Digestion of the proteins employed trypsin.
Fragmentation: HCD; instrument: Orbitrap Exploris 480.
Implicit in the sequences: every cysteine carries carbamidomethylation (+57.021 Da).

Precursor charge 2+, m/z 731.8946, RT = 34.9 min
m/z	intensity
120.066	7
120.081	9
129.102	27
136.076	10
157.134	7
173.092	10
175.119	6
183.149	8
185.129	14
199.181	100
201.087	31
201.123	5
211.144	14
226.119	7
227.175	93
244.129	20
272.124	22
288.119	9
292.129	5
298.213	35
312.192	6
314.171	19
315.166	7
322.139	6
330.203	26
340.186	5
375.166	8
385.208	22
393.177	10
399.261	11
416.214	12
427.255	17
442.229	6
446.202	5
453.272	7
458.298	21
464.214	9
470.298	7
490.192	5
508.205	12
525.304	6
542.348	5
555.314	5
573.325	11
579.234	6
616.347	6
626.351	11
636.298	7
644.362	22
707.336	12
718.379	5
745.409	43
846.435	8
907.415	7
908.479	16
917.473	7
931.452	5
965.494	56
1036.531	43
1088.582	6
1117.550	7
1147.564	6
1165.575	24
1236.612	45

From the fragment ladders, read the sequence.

Neutral mass 1461.775 Da (precursor m/z 731.8946, 2+).

y fragments, read from the C-terminus, starting with one water and one proton (19.018):
y1 120.066: +101.048 = T
y3 330.203: +210.137 = perhaps L/I + P (order unknown)
y4 458.298: +128.095 = K
y5 573.325: +115.027 = D
y6 644.362: +71.037 = A
y7 745.409: +101.047 = T
y8 908.479: +163.070 = Y
y9 965.494: +57.015 = G
y10 1036.531: +71.037 = A
y11 1165.575: +129.044 = E
y12 1236.612: +71.037 = A
Subtracting the last y ion from MH+: 226.17 = possibly L/I + L/I

b fragments, read from the N-terminus, starting with one proton (1.007):
b2 227.175: +226.168 = possibly L/I + L/I
b3 298.213: +71.038 = A
b4 427.255: +129.042 = E
b(n) 555.314: +128.059 = perhaps Q, or A + G (order unknown)
b(n) 718.379: +163.065 = Y

Partial sequence: [226.168]AEAGYTADK[210.137]T.

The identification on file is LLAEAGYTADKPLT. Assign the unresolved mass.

Gap 226.168 -> LL (226.168)
Gap 210.137 -> PL (210.137)
Its calculated mass is 1461.772 Da, and the precursor gives 1461.775.

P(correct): 0.99
Annotation:
- 199.181: a2
- 227.175: b2
- 965.494: y9
- 1236.612: y12
- 1036.531: y10
- 745.409: y7
- 298.213: b3
- 201.087: internal AE
- 330.203: y3
- 1165.575: y11
- 644.362: y6
- 385.208: internal LAEA
- 272.124: internal AEA
- 458.298: y4
- 244.129: internal DK
- 314.171: internal LAE
- 427.255: b4
- 908.479: y8
- 185.129: internal LA
- 211.144: internal PL
- 416.214: internal TADK
- 573.325: y5
- 399.261: a4
- 626.351: y6-18
- 173.092: internal TA
- 136.076: imm Y
- 393.177: internal AGYT
- 288.119: internal TAD
- 183.149: internal PL-28
- 157.134: internal LA-28
- 120.066: y1
- 315.166: internal ADK
- 322.139: internal GYT
- 1147.564: y11-18
- 312.192: y3-18
- 292.129: internal AGY
- 555.314: b6
- 718.379: b7